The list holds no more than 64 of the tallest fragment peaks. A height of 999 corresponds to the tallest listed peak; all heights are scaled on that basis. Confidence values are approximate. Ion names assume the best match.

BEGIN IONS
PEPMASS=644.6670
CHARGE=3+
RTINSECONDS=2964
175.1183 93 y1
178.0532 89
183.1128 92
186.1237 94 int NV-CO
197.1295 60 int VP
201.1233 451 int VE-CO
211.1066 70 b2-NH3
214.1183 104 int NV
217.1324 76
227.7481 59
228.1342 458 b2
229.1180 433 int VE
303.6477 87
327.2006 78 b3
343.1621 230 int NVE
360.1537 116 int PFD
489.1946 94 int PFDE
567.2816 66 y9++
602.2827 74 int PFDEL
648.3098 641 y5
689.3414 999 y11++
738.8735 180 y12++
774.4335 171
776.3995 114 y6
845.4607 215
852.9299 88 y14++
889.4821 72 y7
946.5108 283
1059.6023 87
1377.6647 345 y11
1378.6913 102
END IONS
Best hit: INVEVPFDELKPNFDR, probability 99%
Mods: none
Calculated monoisotopic mass: 1930.9789 Da
Precursor error: +0.2 ppm
Bond coverage: 9 of 15
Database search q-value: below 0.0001
Protein: Trigger factor (tig, A0A9R0UC52)
Protein positions: 15-30
Observed mass: 1930.979 Da
Stretches of unproven order: I1-N2, P6-F7, D8-E9, P12-D15

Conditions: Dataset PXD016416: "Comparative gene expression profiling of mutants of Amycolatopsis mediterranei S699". The sample comes from Amycolatopsis mediterranei S699. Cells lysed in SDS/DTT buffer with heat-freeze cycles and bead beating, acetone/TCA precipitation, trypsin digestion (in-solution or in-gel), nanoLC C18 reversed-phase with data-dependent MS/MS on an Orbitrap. Protease used: trypsin. The data come from Q Exactive.